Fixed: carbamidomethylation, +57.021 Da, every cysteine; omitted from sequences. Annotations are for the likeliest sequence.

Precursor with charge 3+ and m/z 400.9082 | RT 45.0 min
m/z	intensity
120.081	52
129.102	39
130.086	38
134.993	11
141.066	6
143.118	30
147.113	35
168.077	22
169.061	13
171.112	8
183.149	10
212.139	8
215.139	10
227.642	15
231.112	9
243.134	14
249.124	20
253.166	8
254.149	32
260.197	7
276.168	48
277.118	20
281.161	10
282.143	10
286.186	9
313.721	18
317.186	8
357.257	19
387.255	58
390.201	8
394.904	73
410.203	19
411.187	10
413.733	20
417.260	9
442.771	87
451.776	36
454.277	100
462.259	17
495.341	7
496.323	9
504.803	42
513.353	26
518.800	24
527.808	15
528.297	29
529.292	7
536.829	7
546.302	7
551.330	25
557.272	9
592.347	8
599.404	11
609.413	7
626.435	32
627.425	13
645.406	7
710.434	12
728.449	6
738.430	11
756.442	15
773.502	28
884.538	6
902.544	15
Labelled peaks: {"120.081": "imm F", "129.102": "y1-18", "130.086": "y1-17", "143.118": "int(GI-28)", "147.113": "y1", "168.077": "b2-18", "169.061": "b2-17", "171.112": "int(GI)", "215.139": "int(IE-28)", "243.134": "int(IE)", "249.124": "int(EF-28)", "260.197": "y2", "277.118": "int(EF)", "281.161": "b3-18", "282.143": "b3-17", "313.721": "y5^2", "387.255": "y6^2", "390.201": "int(IEF)", "394.904": "precursor-18^3", "410.203": "b4-18", "411.187": "b4-17", "413.733": "b7-18^2", "417.260": "int(FLR)", "442.771": "y7-18^2", "451.776": "y7^2", "462.259": "b8-18^2", "495.341": "y4-18", "496.323": "y4-17", "513.353": "y4", "518.800": "b9-18^2", "527.808": "b9^2", "536.829": "y9^2", "546.302": "int(EFLR)", "557.272": "b5-18", "609.413": "y5-17", "626.435": "y5", "773.502": "y6", "884.538": "y7-18", "902.544": "y7"}
Proposed peptide: QGIEFLRPLK (high)
Modifications: none | Calculated monoisotopic mass: 1199.7026 Da | Error: +0.1 ppm | Share of listed intensity explained: 65% | Source protein: Histidine ammonia-lyase (HAL, P42357) | Taxon: Homo sapiens | Stretches of unproven order: G2-I3, R7-P8

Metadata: Organism of origin: Homo sapiens. Fragmentation = HCD.